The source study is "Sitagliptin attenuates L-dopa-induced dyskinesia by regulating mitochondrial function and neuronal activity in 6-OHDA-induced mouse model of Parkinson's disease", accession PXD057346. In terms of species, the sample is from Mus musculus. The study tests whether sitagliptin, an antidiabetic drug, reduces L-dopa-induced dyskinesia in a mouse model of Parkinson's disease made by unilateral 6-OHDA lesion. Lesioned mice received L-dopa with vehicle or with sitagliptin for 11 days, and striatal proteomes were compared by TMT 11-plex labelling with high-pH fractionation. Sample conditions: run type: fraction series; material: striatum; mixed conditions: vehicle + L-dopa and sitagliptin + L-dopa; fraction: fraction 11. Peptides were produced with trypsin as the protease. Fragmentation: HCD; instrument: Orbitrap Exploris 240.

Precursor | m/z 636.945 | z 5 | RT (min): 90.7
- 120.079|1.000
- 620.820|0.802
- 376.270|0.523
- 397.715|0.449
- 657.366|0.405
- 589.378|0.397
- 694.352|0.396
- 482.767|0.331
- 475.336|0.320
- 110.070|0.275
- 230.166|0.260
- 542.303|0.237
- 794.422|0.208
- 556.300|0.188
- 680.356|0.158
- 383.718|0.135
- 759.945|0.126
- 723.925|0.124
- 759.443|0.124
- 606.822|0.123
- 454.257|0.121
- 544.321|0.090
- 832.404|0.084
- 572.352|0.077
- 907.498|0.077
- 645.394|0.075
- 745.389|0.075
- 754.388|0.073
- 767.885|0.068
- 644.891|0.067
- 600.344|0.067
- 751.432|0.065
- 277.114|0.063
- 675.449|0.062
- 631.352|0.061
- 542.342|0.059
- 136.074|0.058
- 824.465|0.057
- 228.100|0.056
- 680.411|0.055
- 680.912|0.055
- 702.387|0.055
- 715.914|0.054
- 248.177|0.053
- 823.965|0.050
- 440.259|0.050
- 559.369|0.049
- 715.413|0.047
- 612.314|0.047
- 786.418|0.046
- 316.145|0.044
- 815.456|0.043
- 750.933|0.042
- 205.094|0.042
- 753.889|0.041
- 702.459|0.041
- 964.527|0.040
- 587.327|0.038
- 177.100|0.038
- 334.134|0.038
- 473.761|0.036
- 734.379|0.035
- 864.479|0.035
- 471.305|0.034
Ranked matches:
#1 (tmt)-QLADHLGFEFFEASAK(tmt)DNINVK(tmt) (prob. 99%)
Mods: a TMT 6/10/11-plex tag on the N-terminus, a TMT 6/10/11-plex tag on K16 and a TMT 6/10/11-plex tag on K22 | Molecular formula: C137[13C]12H229N32[15N]3O41 | Monoisotopic mass: 3179.7224 Da | Cleavages seen: 18 of 21 | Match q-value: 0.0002 | Measured neutral mass: 3179.689 Da
What each peak is: {"y1": 376.27, "y2": 475.34, "y3": 589.38, "y4": 702.46, "y7²⁺": 644.89, "y8²⁺": 680.41, "y9²⁺": 723.93, "y10²⁺": 759.44, "y11²⁺": 823.97, "b2": 471.31, "b3": 542.34, "b4": 657.37, "b5": 794.42, "b5²⁺": 397.72, "b6": 907.50, "b6²⁺": 454.26, "b7": 964.53, "b7²⁺": 482.77, "b8²⁺": 556.30, "b9²⁺": 620.82, "b10²⁺": 694.35, "b11²⁺": 767.89, "b12²⁺": 832.40, "y3-NH3": 572.35, "y9-NH3²⁺": 715.41, "y10-NH3²⁺": 750.93, "y11-NH3²⁺": 815.46, "b7-H2O²⁺": 473.76, "internal-GF-CO": 177.10, "internal-GF": 205.09, "internal-FE": 277.11, "internal-GFE": 334.13, "internal-AK(tmt)D": 544.32, "internal-K(tmt)DN": 587.33, "internal-SAK(tmt)D": 631.35, "immonium H": 110.07, "immonium F": 120.08, "cleaved tag": 230.17, "y7²⁺ M+1": 645.39, "y8²⁺ M+1": 680.91, "y9-NH3²⁺ M+1": 715.91, "y10-NH3²⁺ M+1": 751.43, "y10²⁺ M+1": 759.95, "y11²⁺ M+1": 824.47}